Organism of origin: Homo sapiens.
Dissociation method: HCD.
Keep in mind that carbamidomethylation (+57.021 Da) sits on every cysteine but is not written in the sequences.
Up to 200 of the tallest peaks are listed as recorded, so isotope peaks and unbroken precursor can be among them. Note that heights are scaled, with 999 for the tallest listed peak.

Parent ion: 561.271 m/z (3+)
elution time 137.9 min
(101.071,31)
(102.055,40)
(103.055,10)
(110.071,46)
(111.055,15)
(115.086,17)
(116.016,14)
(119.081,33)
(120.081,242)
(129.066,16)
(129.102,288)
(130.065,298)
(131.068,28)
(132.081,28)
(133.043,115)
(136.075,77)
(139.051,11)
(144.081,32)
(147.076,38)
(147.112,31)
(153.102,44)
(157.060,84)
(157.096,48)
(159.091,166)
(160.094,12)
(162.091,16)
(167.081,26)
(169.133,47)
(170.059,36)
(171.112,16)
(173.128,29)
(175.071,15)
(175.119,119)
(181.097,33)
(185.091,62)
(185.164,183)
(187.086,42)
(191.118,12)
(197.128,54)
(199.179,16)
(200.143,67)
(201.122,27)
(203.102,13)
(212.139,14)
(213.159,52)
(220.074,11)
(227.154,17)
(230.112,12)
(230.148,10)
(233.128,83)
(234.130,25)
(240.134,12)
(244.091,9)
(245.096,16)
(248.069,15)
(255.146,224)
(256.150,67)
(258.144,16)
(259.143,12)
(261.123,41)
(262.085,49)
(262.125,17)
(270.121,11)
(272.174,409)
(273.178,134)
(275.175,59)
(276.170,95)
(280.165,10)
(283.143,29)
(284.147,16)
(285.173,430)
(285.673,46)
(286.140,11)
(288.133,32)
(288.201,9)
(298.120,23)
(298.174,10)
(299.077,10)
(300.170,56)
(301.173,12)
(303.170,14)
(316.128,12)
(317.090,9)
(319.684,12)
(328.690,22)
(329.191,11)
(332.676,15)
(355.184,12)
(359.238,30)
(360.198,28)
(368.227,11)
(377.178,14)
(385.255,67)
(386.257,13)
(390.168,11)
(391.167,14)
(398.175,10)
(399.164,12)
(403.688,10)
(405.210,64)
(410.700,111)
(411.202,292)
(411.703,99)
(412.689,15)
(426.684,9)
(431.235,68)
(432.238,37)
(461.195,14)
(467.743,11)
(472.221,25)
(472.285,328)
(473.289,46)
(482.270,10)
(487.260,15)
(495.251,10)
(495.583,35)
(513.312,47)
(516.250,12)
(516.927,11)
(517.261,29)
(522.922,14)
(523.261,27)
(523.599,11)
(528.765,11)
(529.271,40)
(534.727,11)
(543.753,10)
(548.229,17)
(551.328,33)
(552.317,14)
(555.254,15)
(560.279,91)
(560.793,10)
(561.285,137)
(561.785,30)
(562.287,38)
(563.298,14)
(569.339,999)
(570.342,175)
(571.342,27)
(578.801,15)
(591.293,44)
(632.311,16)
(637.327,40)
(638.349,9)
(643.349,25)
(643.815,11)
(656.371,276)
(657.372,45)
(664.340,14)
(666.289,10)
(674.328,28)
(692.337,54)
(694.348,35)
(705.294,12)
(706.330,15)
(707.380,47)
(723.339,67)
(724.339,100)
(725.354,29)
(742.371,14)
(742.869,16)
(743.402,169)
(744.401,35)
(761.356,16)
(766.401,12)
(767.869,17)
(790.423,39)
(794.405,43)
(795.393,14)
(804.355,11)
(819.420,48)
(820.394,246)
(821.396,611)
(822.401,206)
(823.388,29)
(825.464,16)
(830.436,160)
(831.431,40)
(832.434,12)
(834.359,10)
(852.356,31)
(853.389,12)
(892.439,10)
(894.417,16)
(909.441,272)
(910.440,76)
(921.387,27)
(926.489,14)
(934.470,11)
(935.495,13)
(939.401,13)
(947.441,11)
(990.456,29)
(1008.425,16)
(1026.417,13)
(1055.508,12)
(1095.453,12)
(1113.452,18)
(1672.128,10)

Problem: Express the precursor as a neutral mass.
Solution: It comes to 1680.791 Da, via (m/z − 1.00728) × 3.

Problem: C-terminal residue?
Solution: Arginine, written R.

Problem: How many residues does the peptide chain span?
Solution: The peptide is 14 residues long.

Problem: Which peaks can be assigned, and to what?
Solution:
175.119  y1
272.174  y2
385.255  y3
472.285  y4
569.339  y5
285.173  y5^2+
656.371  y6
328.690  y6^2+
743.402  y7
830.436  y8
990.456  y9
767.869  y13^2+
276.170  b2
405.210  b3
591.293  b4
692.337  b5
852.356  b6
426.684  b6^2+
939.401  b7
1026.417  b8
1113.452  b9
255.146  y2-17
368.227  y3-17
551.328  y5-18
552.317  y5-17
319.684  y6-18^2+
259.143  b2-17
674.328  b5-18
834.359  b6-18
921.387  b7-18
461.195  b7-18^2+
1008.425  b8-18
1095.453  b9-18
548.229  b9-18^2+
563.298  a4
664.340  a5
147.076  SS-28 internal
157.060  SS-18 internal
157.096  SP-28 internal
167.081  SP-18 internal
173.128  SL-28 internal
175.071  SS internal
185.091  SP internal
201.122  SL internal
220.074  CS-28 internal
230.148  KE-28 internal
240.134  KE-18 internal
248.069  CS internal
258.144  KE internal
262.085  TC internal
270.121  WT-18 internal
280.165  PSL-18 internal
288.133  WT internal
298.120  EW-18 internal
298.174  PSL internal
316.128  EW internal
102.055  immonium E
120.081  immonium F
133.043  immonium C(cam)
159.091  immonium W
160.094  immonium W M+1
256.150  y2-17 M+1
273.178  y2 M+1
285.673  y5^2+ M+1
329.191  y6^2+ M+1
386.257  y3 M+1
473.289  y4 M+1
570.342  y5 M+1
571.342  y5 M+2
657.372  y6 M+1
744.401  y7 M+1

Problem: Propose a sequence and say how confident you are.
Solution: FKEWTCSSSPSLPR
Est. probability: 99%
Not ruled out: none

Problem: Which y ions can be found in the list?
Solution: y1, y2, y3, y4, y5, y6, y7, y8, y9 and y13.